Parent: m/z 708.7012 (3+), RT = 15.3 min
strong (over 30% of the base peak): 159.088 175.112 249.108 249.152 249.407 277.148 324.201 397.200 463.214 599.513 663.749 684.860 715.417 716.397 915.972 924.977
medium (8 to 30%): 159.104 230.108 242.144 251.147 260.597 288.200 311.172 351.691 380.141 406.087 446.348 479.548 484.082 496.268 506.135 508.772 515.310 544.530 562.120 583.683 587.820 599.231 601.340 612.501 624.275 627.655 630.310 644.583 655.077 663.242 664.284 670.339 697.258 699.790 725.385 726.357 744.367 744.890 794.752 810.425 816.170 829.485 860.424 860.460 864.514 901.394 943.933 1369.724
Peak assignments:
| m/z | ion |
|---|---|
| 175.11 | y_1 |
| 288.20 | y_2 |
| 715.42 | y_6 |
| 684.86 | y_13++ |
| 860.46 | y_16++ |
| 277.15 | b_2 |
| 744.37 | y_14-H2O++ |
| 744.89 | y_14-NH3++ |
| 915.97 | y_17-NH3++ |
| 601.34 | b_5-H2O |
| 249.15 | a_2 |
Candidates, best first: {"YIQTIHPNGGTNINEALLR": "85%"}
Modified residues: none
Elemental formula: C93H150N28O29
Intensity explained: 23%
Bonds covered: 6 of 18
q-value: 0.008
Organism: Gallus gallus
Precursor neutral mass: 2123.082 Da
Stretches of unproven order: Y1-I2, T4-H6, P7-I13, N14-L17

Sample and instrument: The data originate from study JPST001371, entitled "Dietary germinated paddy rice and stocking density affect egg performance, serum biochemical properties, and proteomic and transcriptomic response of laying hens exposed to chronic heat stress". Material from Gallus gallus was analysed. Serum proteins reduced with DTT, alkylated with iodoacetamide, trypsin-digested; nanoLC on C18 (30 min gradient) coupled to Bruker impact II Q-TOF, positive-mode CID MS/MS; each sample injected in triplicate. Sample conditions: strain: Hy-line Brown; material: serum; heat stress: chronic cyclic 27-35 °C; method: nanoLC-MS/MS Q-TOF positive mode. Proteolytic enzyme: trypsin.